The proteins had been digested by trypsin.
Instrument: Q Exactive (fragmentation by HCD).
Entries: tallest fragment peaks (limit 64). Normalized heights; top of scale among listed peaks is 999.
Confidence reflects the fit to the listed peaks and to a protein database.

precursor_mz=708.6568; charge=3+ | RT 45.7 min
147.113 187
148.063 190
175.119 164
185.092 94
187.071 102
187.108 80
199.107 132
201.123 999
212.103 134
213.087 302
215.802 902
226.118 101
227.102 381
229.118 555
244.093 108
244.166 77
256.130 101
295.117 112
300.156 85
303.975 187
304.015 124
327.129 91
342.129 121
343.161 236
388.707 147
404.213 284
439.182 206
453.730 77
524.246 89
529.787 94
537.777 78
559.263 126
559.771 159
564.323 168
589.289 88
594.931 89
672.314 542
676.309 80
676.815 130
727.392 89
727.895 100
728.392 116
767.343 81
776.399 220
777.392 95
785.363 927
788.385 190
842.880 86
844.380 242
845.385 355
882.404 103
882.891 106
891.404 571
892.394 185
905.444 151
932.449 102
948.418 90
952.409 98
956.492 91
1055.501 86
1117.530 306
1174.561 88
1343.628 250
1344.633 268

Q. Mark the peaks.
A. a2 201.123; y14++ 785.363; y16++ 891.404; b2 229.118; y12++ 672.314; internal PE 227.102; y10 1117.530; internal PD 213.087; y12 13C 1344.633; y12 1343.628; b3 343.161; y7 776.399; internal PDPE 439.182; y1 147.113; y5 564.323; y8 905.444; y7++ 388.707; internal NP 212.103; internal PE-CO 199.107; y10++ 559.263; internal DPE 342.129; y16-NH3++ 882.891; y16-H2O++ 882.404; internal PD-CO 185.092; internal NPD 327.129; y17++ 948.418; y15++ 842.880

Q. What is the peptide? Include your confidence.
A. DLNPDPEPEPDEPDGGFRK (confidence 99%)